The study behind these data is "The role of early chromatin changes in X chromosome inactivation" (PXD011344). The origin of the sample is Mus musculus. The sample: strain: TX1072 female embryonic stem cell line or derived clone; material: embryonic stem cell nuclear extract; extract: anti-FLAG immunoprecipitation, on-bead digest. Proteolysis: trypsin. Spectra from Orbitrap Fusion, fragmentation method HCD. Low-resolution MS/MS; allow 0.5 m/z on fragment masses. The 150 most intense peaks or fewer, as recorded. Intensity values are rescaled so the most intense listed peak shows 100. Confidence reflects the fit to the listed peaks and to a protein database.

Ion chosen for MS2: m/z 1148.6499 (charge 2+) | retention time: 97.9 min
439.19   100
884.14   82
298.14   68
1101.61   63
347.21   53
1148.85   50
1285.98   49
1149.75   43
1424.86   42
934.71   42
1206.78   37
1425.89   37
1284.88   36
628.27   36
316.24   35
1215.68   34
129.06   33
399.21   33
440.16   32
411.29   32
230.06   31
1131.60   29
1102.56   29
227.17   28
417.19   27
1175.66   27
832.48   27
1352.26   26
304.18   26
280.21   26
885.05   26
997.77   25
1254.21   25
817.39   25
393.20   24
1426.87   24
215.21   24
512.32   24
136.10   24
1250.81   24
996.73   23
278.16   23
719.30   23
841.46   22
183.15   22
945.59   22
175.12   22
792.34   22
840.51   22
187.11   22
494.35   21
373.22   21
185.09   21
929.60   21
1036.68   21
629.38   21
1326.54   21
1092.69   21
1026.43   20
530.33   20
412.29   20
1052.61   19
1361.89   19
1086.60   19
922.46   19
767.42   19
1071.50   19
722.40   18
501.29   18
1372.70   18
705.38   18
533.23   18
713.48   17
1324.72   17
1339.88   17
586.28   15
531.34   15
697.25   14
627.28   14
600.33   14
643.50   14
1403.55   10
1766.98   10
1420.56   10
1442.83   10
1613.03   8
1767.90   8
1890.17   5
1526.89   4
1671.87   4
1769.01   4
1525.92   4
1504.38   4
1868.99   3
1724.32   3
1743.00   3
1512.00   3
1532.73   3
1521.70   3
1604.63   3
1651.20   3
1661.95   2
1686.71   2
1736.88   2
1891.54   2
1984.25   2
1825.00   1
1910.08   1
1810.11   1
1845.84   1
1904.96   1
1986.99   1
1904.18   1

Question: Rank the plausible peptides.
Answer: ITTITPGSTPIIGVLLSTQNNR
Conf.: confident, 98%
Other possibilities: none close

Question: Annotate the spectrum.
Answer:
  884.14 y17(2+)
  298.14 b3-H2O
  1101.61 y10
  1424.86 y13
  934.71 y18(2+)
  1425.89 y13 13C
  316.24 b3
  411.29 b4-H2O
  1102.56 y10 13C
  832.48 y7
  215.21 b2
  512.32 b5-H2O
  719.30 y6
  945.59 y8
  175.12 y1
  187.11 a2
  530.33 b5
  627.28 b6
  1766.98 y17
  1613.03 y15
  1767.90 y17 13C
  1526.89 y14 13C
  1525.92 y14

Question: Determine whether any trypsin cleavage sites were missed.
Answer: None.